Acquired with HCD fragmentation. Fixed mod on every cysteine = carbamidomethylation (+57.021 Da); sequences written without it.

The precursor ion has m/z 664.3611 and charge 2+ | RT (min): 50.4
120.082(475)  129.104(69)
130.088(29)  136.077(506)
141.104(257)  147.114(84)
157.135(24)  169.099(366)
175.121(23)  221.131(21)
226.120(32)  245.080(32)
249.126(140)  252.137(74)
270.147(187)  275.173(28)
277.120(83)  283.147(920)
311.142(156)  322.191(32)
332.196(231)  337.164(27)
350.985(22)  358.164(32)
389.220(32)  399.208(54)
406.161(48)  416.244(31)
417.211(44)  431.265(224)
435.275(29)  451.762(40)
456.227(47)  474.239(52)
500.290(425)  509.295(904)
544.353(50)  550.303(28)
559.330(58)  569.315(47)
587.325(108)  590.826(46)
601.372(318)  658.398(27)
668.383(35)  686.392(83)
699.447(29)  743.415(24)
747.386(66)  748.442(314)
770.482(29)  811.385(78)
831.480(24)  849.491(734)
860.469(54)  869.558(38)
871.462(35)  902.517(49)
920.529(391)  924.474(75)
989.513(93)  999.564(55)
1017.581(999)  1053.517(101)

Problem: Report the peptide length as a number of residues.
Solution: 12 amino acid residues.

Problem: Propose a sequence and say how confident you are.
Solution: FYPATFGIVGQK, almost certain

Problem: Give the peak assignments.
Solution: {"immonium F": 120.08, "y1-H2O": 129.10, "y1-NH3": 130.09, "immonium Y": 136.08, "internal PA-CO": 141.10, "y1": 147.11, "internal PA": 169.10, "internal TF-CO": 221.13, "internal TF": 249.13, "internal PAT-H2O": 252.14, "internal PAT": 270.15, "y2": 275.17, "a2": 283.15, "b2": 311.14, "y3": 332.20, "y8-H2O²⁺": 416.24, "y4": 431.27, "y9-H2O²⁺": 451.76, "internal PATFG": 474.24, "y10-H2O²⁺": 500.29, "y10²⁺": 509.30, "y5": 544.35, "internal PATFGI": 587.33, "y11²⁺": 590.83, "y6": 601.37, "y7": 748.44, "y8-H2O": 831.48, "y8": 849.49, "y9-H2O": 902.52, "y9": 920.53, "y10-H2O": 999.56, "y10": 1017.58}

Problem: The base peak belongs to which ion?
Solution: The annotation at m/z 1017.581 is y10, which stands for the last 10 residues (PATFGIVGQK), charge 1+.

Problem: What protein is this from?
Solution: Actin-related protein 8 (ACTR8, Q9H981), residues 393 to 404.